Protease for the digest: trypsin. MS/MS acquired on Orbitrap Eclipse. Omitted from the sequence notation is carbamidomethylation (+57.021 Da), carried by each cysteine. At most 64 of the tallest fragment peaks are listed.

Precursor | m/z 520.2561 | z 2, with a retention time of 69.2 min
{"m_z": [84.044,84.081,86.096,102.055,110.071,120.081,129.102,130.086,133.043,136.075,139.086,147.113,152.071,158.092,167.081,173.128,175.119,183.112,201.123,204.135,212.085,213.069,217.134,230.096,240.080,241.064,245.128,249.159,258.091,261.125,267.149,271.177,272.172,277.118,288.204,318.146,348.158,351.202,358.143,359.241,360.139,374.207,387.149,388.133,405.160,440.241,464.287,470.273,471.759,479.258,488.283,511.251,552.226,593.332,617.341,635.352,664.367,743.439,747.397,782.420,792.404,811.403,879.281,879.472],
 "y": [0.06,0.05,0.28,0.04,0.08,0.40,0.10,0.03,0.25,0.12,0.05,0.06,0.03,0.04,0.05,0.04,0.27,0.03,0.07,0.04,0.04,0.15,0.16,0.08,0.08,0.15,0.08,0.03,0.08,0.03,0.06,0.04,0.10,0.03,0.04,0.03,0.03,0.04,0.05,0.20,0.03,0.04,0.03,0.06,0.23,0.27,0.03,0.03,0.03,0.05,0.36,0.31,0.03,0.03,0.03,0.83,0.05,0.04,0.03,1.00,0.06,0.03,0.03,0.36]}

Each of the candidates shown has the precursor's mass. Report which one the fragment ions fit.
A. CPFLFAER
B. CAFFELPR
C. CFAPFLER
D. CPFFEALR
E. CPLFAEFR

Best fit: D
The counts of b and y ions that match are 7 for A, 4 for B, 3 for C, 11 for D and 5 for E.

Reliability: 0.99
Explained peaks: {"782.420": "y6", "635.352": "y5", "120.081": "F immonium", "488.283": "y4", "879.472": "y7", "511.251": "p-H2O(2+)", "86.096": "L/I immonium", "440.241": "y7(2+)", "175.119": "y1", "133.043": "a1", "405.160": "b3", "359.241": "y3", "217.134": "internal-PF-CO", "230.096": "a2", "245.128": "internal-PF", "240.080": "b2-H2O", "258.091": "b2", "84.044": "E-H2O immonium", "271.177": "y2-NH3", "102.055": "E immonium", "288.204": "y2", "158.092": "y1-NH3", "387.149": "b3-H2O", "617.341": "y5-H2O", "470.273": "y4-H2O", "348.158": "internal-FEA", "277.118": "internal-FE", "552.226": "b4"}